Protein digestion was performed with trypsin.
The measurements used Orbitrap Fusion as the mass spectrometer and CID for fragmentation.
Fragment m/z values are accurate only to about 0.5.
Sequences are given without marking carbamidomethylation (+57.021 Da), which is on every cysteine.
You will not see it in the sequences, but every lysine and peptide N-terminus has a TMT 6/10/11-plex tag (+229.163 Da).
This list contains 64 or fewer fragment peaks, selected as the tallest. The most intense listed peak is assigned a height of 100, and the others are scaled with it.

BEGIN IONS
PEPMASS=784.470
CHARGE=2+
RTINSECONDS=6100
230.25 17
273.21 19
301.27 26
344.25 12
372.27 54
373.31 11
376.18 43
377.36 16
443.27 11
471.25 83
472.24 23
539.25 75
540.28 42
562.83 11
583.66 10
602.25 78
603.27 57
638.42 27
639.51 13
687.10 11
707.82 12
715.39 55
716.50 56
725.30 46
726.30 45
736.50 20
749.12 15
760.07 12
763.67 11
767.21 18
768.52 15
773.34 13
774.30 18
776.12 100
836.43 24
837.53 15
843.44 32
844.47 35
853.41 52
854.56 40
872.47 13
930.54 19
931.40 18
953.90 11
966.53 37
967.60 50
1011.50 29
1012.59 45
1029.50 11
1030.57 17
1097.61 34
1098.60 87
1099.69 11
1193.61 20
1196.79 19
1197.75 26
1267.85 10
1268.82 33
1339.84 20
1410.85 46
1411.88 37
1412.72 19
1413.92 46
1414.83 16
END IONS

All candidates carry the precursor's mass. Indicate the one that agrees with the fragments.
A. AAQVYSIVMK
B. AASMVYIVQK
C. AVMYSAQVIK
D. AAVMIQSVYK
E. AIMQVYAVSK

Selected: D, AAVMIQSVYK.

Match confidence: 99%
Annotation:
  273.21 a1
  301.27 b1
  344.25 a2
  372.27 b2
  373.31 b2 isotope
  376.18 y1
  443.27 a3
  471.25 b3
  472.24 b3 isotope
  539.25 y2
  602.25 b4
  638.42 y3
  639.51 y3 isotope
  715.39 b5
  725.30 y4
  836.43 y5-NH3
  837.53 y5-NH3 isotope
  843.44 b6
  853.41 y5
  930.54 b7
  966.53 y6
  1011.50 b8-H2O
  1029.50 b8
  1097.61 y7